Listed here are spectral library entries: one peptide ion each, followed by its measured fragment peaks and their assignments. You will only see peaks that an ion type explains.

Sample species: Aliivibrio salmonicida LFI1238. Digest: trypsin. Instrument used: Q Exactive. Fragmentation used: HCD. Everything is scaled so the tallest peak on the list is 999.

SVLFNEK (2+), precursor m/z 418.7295
60.045 <41> "a(1)"
72.081 <163> "V immonium"
84.045 <25> "E-H2O immonium"
84.081 <115> "K-NH3 immonium"
86.097 <460> "L/I immonium"
87.056 <99> "N immonium"
102.055 <22> "E immonium"
120.081 <189> "F immonium"
129.102 <89> "y(1)-H2O"
130.086 <32> "y(1)-NH3"
147.113 <66> "y(1)"
159.113 <999> "a(2)"
187.108 <203> "b(2)"
233.164 <43> "internal LF-CO"
244.092 <30> "internal NE"
258.145 <39> "y(2)-H2O"
261.159 <32> "internal LF"
262.118 <26> "internal FN"
276.155 <43> "y(2)"
373.172 <27> "y(3)-NH3"
375.203 <26> "internal LFN"
390.198 <72> "y(3)"
537.266 <66> "y(4)"
650.350 <106> "y(5)"
Confidence in the match: 0.99